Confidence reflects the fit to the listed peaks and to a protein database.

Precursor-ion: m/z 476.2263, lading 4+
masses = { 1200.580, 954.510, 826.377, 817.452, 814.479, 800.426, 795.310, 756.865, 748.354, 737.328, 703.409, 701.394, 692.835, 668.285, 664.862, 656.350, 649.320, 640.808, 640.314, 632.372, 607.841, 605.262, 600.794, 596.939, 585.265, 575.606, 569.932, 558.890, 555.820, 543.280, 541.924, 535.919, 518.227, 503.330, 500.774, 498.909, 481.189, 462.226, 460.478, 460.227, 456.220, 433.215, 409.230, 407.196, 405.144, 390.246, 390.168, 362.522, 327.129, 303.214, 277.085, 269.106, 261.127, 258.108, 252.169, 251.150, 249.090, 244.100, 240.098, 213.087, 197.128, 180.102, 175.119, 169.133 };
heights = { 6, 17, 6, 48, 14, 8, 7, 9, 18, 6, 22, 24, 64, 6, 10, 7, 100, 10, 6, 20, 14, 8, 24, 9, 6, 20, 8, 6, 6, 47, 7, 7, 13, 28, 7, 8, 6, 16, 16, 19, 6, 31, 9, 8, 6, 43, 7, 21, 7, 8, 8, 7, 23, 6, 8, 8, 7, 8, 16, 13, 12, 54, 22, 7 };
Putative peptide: IM[Oxidation]EQSPDMHNAEISKR
Conf.: very strong, 99%
Modified residues: oxidation on M2; Error: -0.5 ppm; Order not fixed by the main ion series: none
Explained peaks: y1 175.119, b2-CH4SO 197.128, internal PD 213.087, internal EQ-H2O 240.098, internal M[Oxidation]E-CO 249.090, y4 2+ 252.169, internal EQ 258.108, b2 261.127, internal MH 269.106, internal M[Oxidation]E 277.085, y2 303.214, y9 3+ 362.522, b3 390.168, y3 390.246, internal M[Oxidation]EQ 405.144, y7 2+ 409.230, y11 3+ 433.215, precursor-CH4SO 4+ 460.227, precursor-CH4SO 4+ iso1 460.478, y12 3+ 462.226, internal PDMH 481.189, y4 503.330, b4 518.227, y9 2+ 543.280, y15 3+ 596.939, y10 2+ 600.794, b5 605.262, y5 632.372, y11-H2O 2+ 640.314, y11-NH3 2+ 640.808, y11 2+ 649.320, y12 2+ 692.835, y6 703.409, y13-NH3 2+ 748.354, y13 2+ 756.865, y7-NH3 800.426, y7 817.452, y8 954.510, y10 1200.580

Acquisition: Species: Homo sapiens. Experimental condition: strain: JVM2; material: nuclear protein extract; genotype: BioID2-SOX11 fusion; treatment: doxycycline 0.1 ug/mL and biotin 50 uM; time: 24 h; extract: streptavidin pull-down of biotinylated proteins. The protease used was trypsin. Precursors were fragmented using HCD; instrument: Orbitrap Fusion Lumos.